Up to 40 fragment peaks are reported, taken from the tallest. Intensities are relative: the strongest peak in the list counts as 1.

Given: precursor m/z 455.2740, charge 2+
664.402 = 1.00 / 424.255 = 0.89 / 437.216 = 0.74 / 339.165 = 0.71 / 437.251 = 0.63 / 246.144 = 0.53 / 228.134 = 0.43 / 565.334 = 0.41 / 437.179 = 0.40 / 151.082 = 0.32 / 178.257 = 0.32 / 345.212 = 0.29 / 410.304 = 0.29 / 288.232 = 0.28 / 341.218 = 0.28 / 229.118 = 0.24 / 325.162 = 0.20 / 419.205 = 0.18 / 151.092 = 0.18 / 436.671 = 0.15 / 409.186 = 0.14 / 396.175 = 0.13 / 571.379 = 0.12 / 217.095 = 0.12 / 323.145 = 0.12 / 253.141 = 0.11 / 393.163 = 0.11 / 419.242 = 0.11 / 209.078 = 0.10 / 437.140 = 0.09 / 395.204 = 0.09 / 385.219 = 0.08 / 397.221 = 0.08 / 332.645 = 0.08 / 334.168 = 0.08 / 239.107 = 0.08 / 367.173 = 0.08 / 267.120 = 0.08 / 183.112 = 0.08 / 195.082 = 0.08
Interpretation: (pyro)-QQVILVQV
Confidence: 90%
Other possibilities: none in contention
Elemental formula: C42H72N10O12
Theoretical neutral mass: 908.5331 Da
Intensity explained: 39%
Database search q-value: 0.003
Order not shown by the fragments: Q1-V3, Q7-V8
Peak labels: 228.134 y2-H2O; 229.118 y2-NH3; 246.144 y2; 339.165 b3; 341.218 internal-QVI; 345.212 y3; 565.334 b5; 571.379 y5; 664.402 b6

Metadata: The sample was obtained from Homo sapiens. Sample details: material: brain tumor tissue; clinical group: medulloblastoma; extract: HLA class I immunoprecipitation (W6/32). The peptides were not produced by a protease digestion step. These are CID spectra acquired on Orbitrap Fusion Lumos.